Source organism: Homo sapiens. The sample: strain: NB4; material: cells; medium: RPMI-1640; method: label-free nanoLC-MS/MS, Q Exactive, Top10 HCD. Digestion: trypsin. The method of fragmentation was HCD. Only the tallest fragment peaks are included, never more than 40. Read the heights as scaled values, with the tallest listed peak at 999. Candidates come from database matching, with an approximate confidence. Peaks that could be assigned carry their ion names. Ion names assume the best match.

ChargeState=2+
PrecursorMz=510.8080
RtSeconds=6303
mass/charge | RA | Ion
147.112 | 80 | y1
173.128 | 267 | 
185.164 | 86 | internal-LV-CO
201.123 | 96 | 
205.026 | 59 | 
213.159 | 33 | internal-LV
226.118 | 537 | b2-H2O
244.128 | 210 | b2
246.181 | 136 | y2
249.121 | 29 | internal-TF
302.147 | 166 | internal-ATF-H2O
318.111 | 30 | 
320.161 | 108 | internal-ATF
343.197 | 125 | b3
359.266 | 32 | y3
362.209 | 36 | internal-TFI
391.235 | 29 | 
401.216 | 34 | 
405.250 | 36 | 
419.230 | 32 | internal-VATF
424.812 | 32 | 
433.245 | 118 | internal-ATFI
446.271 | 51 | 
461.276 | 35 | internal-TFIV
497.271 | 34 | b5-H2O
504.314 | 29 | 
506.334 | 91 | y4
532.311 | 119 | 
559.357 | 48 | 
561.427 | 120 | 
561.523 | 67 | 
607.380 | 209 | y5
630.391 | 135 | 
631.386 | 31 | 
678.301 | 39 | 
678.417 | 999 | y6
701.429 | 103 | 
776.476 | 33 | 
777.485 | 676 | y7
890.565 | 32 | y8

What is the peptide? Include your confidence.
(+43.01)-SLVATFIVK (99%)

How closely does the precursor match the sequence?
Error in ppm: -0.1 (calculated m/z 510.8080).

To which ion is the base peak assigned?
m/z 678.417 is due to y6, that is, the last 6 residues (ATFIVK), charge 1+.